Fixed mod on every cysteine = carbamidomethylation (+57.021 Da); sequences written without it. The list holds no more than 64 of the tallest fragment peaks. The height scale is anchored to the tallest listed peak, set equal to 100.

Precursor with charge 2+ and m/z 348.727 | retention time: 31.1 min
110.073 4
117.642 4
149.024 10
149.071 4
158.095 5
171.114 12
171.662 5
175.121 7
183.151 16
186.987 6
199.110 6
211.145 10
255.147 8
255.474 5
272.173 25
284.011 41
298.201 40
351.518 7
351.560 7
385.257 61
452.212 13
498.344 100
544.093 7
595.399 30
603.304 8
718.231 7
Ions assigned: {"175.12": "y1 +R", "272.17": "y2 +P", "385.26": "y3 +L", "498.34": "y4 +L", "595.40": "y5 +P", "298.20": "y5(2+)", "199.11": "b2 +TP", "158.10": "y1-NH3", "255.15": "y2-NH3", "171.11": "a2", "183.15": "PL-CO internal", "211.15": "PL internal"}
Putative IDs:
1. TPLLPR	65%
2. TPILPR	35%

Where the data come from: Sample from Homo sapiens. Cleaved with trypsin. The experiment used HCD for fragmentation.